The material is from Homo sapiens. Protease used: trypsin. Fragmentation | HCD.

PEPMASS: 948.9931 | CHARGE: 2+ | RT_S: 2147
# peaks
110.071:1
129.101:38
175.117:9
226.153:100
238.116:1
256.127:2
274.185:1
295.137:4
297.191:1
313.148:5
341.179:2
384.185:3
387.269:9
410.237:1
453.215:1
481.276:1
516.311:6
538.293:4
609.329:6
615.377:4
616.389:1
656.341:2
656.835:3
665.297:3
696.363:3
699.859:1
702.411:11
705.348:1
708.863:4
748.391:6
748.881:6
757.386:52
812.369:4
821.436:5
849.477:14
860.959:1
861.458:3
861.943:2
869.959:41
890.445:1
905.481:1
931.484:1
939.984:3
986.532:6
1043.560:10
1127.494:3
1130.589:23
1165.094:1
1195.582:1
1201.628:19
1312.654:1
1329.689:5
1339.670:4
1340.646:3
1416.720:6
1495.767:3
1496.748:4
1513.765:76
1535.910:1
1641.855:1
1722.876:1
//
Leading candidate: SAPKPSQASGHFSVELVR
Confidence: confident
Modifications: none; Intensity explained: 88%; Order not fixed by the main ion series: none
Peaks accounted for: y1 +R at 175.117; y2 +V at 274.185; y3 +L at 387.269; y4 +E at 516.311; y5 +V at 615.377; y6 +S at 702.411; y7 +F at 849.477; y8 +H at 986.532; y9 +G at 1043.560; y10 +S at 1130.589; y11 +A at 1201.628; y12 +Q at 1329.689; y13 +S at 1416.720; y13²⁺ at 708.863; y14 +P at 1513.765; y14²⁺ at 757.386; y15 +K at 1641.855; y15²⁺ at 821.436; y16²⁺ +P at 869.959; y17²⁺ +A at 905.481; b3 +SAP at 256.127; b5 +KP at 481.276; b7 +SQ at 696.363; b12 at 1195.582; b17 at 1722.876; b17²⁺ at 861.943; y12-NH3 at 1312.654; y12-H2O²⁺ at 656.341; y12-NH3²⁺ at 656.835; y13-H2O²⁺ at 699.859; y14-H2O at 1495.767; y14-NH3 at 1496.748; y14-H2O²⁺ at 748.391; y14-NH3²⁺ at 748.881; y16-H2O²⁺ at 860.959; y16-NH3²⁺ at 861.458; b3-H2O at 238.116; p-H2O²⁺ at 939.984; PK internal at 226.153; PSQ-H2O internal at 295.137; APK internal at 297.191; PSQ internal at 313.148; PSQA internal at 384.185; PKPS internal at 410.237; PKPSQ internal at 538.293; PKPSQA internal at 609.329; imm H at 110.071